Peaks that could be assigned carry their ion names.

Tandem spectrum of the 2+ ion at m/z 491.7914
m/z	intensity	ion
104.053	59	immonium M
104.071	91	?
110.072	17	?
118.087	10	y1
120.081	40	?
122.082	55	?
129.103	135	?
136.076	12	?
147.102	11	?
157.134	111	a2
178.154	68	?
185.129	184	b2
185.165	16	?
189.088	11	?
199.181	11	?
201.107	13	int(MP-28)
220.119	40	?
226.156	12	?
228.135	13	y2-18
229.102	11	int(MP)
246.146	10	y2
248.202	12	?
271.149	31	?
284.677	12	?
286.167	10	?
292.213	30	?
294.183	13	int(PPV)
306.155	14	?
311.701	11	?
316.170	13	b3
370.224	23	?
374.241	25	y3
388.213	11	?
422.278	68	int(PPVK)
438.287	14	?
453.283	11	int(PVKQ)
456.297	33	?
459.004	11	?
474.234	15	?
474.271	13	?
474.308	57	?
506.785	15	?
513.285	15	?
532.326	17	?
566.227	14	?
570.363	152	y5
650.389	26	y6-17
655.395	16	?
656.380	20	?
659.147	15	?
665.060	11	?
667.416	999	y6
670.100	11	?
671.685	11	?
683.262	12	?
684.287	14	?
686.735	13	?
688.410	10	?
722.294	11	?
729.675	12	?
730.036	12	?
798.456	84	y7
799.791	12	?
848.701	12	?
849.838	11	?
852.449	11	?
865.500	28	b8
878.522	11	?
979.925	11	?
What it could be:
1. ALMPPVKQV | confident
Modified residues: none
Theoretical neutral mass: 981.5681 Da
Precursor mass error: +0.1 ppm
Matched intensity: 62%
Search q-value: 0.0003
Protein: Rho GTPase-activating protein 12 (ARHGAP12, Q8IWW6)
Protein positions: 76-84
Species: Homo sapiens

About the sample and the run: The sample comes from Homo sapiens. Sample details: strain: HCT116; material: colon cancer cells. Proteolytic digestion was not part of the sample preparation. Acquired on Orbitrap Fusion Lumos.